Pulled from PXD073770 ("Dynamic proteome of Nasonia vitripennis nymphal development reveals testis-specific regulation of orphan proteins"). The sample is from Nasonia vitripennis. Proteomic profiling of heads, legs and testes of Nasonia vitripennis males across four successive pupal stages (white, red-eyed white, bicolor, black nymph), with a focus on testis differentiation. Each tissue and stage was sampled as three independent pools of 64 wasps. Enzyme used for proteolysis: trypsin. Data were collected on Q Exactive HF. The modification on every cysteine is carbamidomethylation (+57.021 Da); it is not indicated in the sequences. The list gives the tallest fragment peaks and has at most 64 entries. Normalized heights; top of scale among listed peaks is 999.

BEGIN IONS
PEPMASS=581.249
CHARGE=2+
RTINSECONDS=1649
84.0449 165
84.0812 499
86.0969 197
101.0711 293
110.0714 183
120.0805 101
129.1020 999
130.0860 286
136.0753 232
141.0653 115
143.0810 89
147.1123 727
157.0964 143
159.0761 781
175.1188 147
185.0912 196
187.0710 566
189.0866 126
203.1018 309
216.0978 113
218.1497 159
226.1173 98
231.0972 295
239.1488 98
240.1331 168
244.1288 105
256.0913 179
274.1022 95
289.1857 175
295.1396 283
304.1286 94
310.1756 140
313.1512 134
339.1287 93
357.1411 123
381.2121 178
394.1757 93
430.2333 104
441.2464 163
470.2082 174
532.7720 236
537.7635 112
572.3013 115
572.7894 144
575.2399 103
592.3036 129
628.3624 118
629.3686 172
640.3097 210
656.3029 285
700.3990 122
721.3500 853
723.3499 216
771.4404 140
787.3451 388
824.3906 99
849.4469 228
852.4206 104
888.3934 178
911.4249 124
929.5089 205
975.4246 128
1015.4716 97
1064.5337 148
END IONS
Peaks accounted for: 147.11 is y1 +K, 218.15 is y2 +A, 289.19 is y3 +A, 656.30 is y6 +GYM(ox), 787.35 is y7 +M, 394.18 is y7++, 888.39 is y8 +T, 975.42 is y9 +S, 187.07 is b2 +DA, 274.10 is b3 +S, 129.10 is y1-H2O, 130.09 is y1-NH3, 592.30 is y6-CH4SO, 723.35 is y7-CH4SO, 824.39 is y8-CH4SO, 911.42 is y9-CH4SO, 256.09 is b3-H2O, 357.14 is b4-H2O, 159.08 is a2, 84.08 is Imm-K-NH3, 136.08 is Imm-Y
Sequence: DASTMGYM(ox)AAK
Confidence: tentative, 55%
Could also be: DASTM(ox)GYMAAK (tentative, 45%)
From protein: Heat shock protein 83 (A0A7M7GKI1)
Residues: 613-623
Organism: Nasonia vitripennis
Precursor neutral mass: 1160.483 Da